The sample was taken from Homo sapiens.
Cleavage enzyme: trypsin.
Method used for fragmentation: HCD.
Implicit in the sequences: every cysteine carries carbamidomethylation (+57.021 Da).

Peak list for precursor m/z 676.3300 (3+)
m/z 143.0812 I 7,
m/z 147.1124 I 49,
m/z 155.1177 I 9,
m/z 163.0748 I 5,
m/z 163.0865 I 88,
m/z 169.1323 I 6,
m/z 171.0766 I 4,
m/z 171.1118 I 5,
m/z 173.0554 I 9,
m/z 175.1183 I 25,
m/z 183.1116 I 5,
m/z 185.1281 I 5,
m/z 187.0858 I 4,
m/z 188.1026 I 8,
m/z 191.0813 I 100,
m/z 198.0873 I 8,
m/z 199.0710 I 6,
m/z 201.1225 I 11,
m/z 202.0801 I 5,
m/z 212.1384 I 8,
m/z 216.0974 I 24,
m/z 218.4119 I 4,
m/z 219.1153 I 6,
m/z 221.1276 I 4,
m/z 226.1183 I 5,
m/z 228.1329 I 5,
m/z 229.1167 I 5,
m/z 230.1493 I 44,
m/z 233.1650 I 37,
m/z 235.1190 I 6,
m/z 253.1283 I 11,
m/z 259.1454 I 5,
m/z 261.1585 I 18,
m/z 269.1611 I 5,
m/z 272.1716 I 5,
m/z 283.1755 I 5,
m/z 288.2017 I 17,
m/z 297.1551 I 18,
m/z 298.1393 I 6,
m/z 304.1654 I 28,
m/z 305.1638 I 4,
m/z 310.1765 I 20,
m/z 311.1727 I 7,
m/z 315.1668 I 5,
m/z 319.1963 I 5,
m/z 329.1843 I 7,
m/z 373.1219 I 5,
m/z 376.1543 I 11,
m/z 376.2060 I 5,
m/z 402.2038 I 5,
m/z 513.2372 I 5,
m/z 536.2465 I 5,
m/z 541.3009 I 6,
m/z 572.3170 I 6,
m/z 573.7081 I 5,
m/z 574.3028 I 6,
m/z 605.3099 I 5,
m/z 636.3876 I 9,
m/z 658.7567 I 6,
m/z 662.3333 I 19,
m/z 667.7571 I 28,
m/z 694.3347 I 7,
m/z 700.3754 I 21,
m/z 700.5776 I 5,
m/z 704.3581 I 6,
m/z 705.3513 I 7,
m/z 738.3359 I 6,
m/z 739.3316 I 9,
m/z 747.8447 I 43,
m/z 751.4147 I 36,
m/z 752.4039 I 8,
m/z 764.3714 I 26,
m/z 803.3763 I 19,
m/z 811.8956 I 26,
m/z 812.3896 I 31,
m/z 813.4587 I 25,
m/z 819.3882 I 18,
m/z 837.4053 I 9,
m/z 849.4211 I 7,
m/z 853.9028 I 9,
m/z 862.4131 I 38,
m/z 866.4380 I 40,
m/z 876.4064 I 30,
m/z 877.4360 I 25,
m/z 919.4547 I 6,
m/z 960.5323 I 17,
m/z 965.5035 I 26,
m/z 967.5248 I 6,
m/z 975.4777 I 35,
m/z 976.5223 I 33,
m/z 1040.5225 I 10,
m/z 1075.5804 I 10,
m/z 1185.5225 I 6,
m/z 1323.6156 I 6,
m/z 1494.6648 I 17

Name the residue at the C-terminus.
K, that is, lysine.

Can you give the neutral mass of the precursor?
2025.968 Da, calculated as (m/z − 1.00728) × 3.

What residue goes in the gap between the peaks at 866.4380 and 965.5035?
Between the peaks lies a gap of 99.0655, matching valine (V), for which the residue mass is 99.0684.

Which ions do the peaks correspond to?
* 147.1124 = y1 +K
* 310.1765 = y2 +Y
* 636.3876 = y5 +RGL
* 751.4147 = y6 +D
* 376.2060 = y6++
* 866.4380 = y7 +D
* 965.5035 = y8 +V
* 1494.6648 = y13
* 747.8447 = y13++
* 811.8956 = y14++ +K
* 862.4131 = y15++ +T
* 191.0813 = b1 +[+43.0058]-F
* 304.1654 = b2 +L
* 705.3513 = b6
* 819.3882 = b7 +N
* 849.4211 = y7-NH3
* 739.3316 = y13-NH3++
* 803.3763 = y14-NH3++
* 853.9028 = y15-NH3++
* 572.3170 = b5-H2O
* 163.0865 = a1
* 171.1118 = int(GL)
* 173.0554 = int(GD)
* 201.1225 = int(EV-CO)
* 212.1384 = int(TK-H2O)
* 229.1167 = int(EV)
* 230.1493 = int(TK)

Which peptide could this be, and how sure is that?
[+43.0058]-FLTKGDNNEVDDRGLYK
ID confidence: 0.99

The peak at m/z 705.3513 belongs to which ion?
m/z 705.3513 is labelled b6, which refers to the first 6 residues (FLTKGD), charge 1+.

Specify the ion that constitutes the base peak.
That peak, m/z 191.0813, is b1: the first residue (F), charge 1+.

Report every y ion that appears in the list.
y1, y2, y5, y6, y7, y8, y13, y14 and y15.